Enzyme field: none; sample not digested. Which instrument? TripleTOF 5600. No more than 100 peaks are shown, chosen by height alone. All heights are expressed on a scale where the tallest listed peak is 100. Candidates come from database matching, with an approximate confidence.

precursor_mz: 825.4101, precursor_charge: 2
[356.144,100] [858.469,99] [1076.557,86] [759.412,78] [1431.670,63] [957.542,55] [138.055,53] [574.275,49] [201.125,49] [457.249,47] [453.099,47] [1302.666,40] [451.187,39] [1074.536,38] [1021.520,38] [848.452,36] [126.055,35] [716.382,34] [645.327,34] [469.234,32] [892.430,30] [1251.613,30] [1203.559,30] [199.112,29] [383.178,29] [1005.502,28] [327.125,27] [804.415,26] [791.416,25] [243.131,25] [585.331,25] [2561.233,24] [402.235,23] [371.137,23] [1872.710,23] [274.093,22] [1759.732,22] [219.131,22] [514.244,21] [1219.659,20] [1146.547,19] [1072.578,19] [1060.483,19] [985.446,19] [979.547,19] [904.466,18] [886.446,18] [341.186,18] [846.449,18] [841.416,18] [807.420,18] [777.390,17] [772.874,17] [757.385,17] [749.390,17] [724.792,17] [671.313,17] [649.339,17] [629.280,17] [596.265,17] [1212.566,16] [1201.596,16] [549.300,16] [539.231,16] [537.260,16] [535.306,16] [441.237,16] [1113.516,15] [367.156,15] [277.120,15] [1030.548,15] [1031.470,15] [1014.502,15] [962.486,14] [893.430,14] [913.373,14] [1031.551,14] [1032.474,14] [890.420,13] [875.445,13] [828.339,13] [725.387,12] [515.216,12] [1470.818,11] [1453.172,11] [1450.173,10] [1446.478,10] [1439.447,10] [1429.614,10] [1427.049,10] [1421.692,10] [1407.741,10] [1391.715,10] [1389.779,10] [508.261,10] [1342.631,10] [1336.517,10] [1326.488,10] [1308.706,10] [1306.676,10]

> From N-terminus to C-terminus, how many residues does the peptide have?
Length: 16 residues.

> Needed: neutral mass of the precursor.
A neutral mass of 1648.806 Da follows from (m/z − 1.00728) × 2.

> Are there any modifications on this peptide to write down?
No, none.

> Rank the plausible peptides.
DIGGGQTKTFAPEEIS [0.99]

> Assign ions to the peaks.
y2 (219.131) | y5 (574.275) | y6 (645.327) | y9 (1021.520) | y14 (1421.692) | b7 (629.280) | b8 (757.385) | b10 (1005.502) | b11 (1076.557) | b13 (1302.666) | b14 (1431.670) | b15^2 (772.874) | y8-H2O (875.445) | b9-NH3 (841.416) | a2 (201.125) | int PEE (356.144) | int PEEI (469.234)

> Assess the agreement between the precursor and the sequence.
The m/z calculates to 825.4045, so the error is +6.8 ppm.

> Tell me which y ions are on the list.
y2, y5, y6, y9 and y14.

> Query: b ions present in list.
b7, b8, b10, b11, b13, b14 and b15.